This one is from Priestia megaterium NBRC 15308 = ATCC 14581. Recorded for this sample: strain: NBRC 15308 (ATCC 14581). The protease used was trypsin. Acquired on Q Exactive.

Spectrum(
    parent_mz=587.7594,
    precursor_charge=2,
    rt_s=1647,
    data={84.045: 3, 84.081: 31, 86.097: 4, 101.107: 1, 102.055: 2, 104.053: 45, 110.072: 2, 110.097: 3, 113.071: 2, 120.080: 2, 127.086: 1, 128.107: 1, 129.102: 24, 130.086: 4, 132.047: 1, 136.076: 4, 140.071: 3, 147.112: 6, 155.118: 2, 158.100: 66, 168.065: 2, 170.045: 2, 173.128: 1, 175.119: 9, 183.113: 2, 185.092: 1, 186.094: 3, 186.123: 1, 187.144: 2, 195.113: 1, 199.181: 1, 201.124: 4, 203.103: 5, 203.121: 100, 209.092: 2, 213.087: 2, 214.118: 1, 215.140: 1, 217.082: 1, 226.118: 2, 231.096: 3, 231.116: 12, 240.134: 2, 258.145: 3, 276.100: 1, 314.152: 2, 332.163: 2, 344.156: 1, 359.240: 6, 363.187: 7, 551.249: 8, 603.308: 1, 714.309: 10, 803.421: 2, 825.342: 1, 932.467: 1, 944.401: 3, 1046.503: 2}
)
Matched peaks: 84.045 [imm. E-H2O]; 84.081 [imm. K-NH3]; 101.107 [imm. K]; 102.055 [imm. E]; 104.053 [imm. M]; 129.102 [y1-H2O]; 130.086 [y1-NH3]; 136.076 [imm. Y]; 147.112 [y1]; 173.128 [internal VT-CO]; 183.113 [internal VT-H2O]; 201.124 [internal VT]; 203.103 [internal TE-CO]; 203.121 [a2]; 213.087 [internal TE-H2O]; 217.082 [internal SE]; 231.096 [internal TE]; 231.116 [b2]; 258.145 [y2-H2O]; 276.100 [internal GMS]; 314.152 [b3-H2O]; 332.163 [b3]; 363.187 [y3]; 551.249 [y5]; 714.309 [y6]; 825.342 [y7-H2O]; 944.401 [y8]
Peptide: MVTEYGMSEK
Match confidence: 99%
Chemical formula: C49H79N11O18S2 | Calculated mass: 1173.5046 Da | Share of listed intensity explained: 68% | Protein match: ATP-dependent zinc metalloprotease FtsH (ftsH, A0A0B6AK30) | Location: 513-522 | Organism: Priestia megaterium | Order not shown by the fragments: M1-V2, G6-M7, S8-E9